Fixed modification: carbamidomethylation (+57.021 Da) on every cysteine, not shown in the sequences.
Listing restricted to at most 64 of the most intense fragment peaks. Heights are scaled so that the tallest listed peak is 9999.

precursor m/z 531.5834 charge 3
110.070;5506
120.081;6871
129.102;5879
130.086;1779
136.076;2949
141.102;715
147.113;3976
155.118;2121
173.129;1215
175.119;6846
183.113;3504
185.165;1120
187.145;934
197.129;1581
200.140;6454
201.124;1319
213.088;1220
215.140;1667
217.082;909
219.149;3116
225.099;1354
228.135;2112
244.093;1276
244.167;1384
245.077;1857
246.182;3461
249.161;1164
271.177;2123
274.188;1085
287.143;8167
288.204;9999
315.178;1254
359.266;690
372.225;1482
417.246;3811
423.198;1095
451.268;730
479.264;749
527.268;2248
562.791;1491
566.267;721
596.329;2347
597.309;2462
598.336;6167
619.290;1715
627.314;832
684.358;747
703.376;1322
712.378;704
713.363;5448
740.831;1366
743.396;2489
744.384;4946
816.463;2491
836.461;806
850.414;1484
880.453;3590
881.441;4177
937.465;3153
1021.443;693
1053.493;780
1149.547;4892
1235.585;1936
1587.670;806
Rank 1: INESPDSHN[+0.9840]FYLR
Probability correct: 99%
Monoisotopic mass: 1591.7267 Da; Share of listed intensity explained: 37%; Cleavages seen: 6 of 12; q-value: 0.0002; Protein: Beta-galactosidase (lacZ, A0A0B7GXG2); Precursor neutral mass: 1591.728 Da; Order taken from the database: I1-N2, E3-H8
Peak identities:
110.070;5506 (imm H)
120.081;6871 (imm F)
129.102;5879 (?)
130.086;1779 (?)
136.076;2949 (imm Y)
141.102;715 (?)
147.113;3976 (?)
155.118;2121 (?)
173.129;1215 (?)
175.119;6846 (y1)
183.113;3504 (?)
185.165;1120 (?)
187.145;934 (?)
197.129;1581 (?)
200.140;6454 (a2)
201.124;1319 (?)
213.088;1220 (int PD)
215.140;1667 (?)
217.082;909 (int ES)
219.149;3116 (?)
225.099;1354 (int SH)
228.135;2112 (b2)
244.093;1276 (int NE)
244.167;1384 (?)
245.077;1857 (?)
246.182;3461 (?)
249.161;1164 (?)
271.177;2123 (y2-NH3)
274.188;1085 (?)
287.143;8167 (?)
288.204;9999 (y2)
315.178;1254 (?)
359.266;690 (?)
372.225;1482 (?)
417.246;3811 (?)
423.198;1095 (?)
451.268;730 (y3)
479.264;749 (?)
527.268;2248 (?)
562.791;1491 (?)
566.267;721 (y9-H2O 2+)
596.329;2347 (?)
597.309;2462 (?)
598.336;6167 (y4)
619.290;1715 (?)
627.314;832 (?)
684.358;747 (?)
703.376;1322 (?)
712.378;704 (?)
713.363;5448 (y5)
740.831;1366 (?)
743.396;2489 (?)
744.384;4946 (?)
816.463;2491 (?)
836.461;806 (?)
850.414;1484 (?)
880.453;3590 (?)
881.441;4177 (?)
937.465;3153 (?)
1021.443;693 (?)
1053.493;780 (?)
1149.547;4892 (?)
1235.585;1936 (?)
1587.670;806 (?)

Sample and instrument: The sample: organism: Treponema phagedenis; material: cell pellet. Protein cleavage by trypsin. MS/MS acquired on Q Exactive.